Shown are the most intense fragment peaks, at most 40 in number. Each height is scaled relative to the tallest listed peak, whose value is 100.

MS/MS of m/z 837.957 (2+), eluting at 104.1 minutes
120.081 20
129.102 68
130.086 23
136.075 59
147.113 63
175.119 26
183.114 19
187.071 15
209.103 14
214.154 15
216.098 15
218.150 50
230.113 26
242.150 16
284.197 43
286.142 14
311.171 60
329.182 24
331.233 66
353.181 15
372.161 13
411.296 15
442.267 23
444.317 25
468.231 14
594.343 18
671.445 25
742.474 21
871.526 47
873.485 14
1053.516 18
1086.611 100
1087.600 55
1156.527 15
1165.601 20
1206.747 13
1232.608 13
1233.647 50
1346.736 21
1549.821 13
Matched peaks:
129.10: y1-H2O
130.09: y1-NH3
147.11: y1
183.11: b2-H2O
214.15: internal QL-CO
216.10: internal SQ
218.15: y2
230.11: internal TQ
242.15: internal QL
311.17: b3-H2O
329.18: b3
331.23: y3
411.30: internal LLLA
442.27: b4
444.32: y4
671.45: y6
742.47: y7
871.53: y8
1086.61: y10
1233.65: y11
1346.74: y12
Call: VTQLM[+15.9949]SQEANLLLAK
Estimated confidence: confident
Calculated monoisotopic mass: 1673.9022 Da
Intensity explained: 65%
From protein: Kinesin-like protein KIF21B (Kif21b, Q9QXL1)
Protein positions: 453-467
Taxon: Mus musculus

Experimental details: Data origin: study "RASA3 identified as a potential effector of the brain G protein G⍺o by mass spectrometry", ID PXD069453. The specimen is from Mus musculus. Conditions of this sample: material: whole brain lysate immunoprecipitate; treatment: control IgG IP; extract: gel plug in-gel tryptic digest. enzyme=trypsin. The measurements used Q Exactive Plus as the mass spectrometer and HCD for fragmentation.